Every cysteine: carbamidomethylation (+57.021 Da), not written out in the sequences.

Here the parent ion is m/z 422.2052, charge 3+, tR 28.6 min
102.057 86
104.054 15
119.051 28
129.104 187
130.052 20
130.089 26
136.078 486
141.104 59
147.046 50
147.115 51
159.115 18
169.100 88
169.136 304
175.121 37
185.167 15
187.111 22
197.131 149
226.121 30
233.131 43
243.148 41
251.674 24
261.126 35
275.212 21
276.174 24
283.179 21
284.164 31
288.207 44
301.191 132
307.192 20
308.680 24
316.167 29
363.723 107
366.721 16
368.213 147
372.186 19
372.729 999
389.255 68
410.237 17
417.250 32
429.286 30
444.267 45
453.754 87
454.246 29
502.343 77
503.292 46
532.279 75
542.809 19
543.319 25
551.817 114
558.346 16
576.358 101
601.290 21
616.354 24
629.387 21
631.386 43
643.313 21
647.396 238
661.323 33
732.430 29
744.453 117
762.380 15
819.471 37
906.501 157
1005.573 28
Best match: NKEMTEDELR, 90%
Monoisotopic mass: 1263.5765 Da | Error: +13.6 ppm | Matched intensity: 8% | Bond coverage: 6 of 9 | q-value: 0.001 | Order taken from the database: N1-K2, E3-T5
Fragment annotation:
102.057 Imm-E
104.054 Imm-M
175.121 y1
226.121 b2-NH3
243.148 b2
288.207 y2
417.250 y3
532.279 y4
643.313 y5-H2O
661.323 y5
Looks chimeric with: VPAFKPGK (2+), giving y1 147.115, b2 197.131, y3 301.191, y4 429.286, y5 576.358, y6 647.396, y7 744.453

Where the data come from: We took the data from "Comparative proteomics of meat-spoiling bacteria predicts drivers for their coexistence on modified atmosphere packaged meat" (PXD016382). Cells lysed in 8 M urea by bead beating, reduced (DTT), alkylated (chloroacetamide), trypsin digested, desalted; nanoLC C18 50 min gradient on Q Exactive HF-X, DDA, HCD, positive mode, label-free quantification. Recorded for this sample: material: bacterial cells; medium: meat simulation medium; time: exponential growth phase. Protein cleavage by trypsin. For these measurements the instrument was Q Exactive HF-X and fragmentation was done by HCD.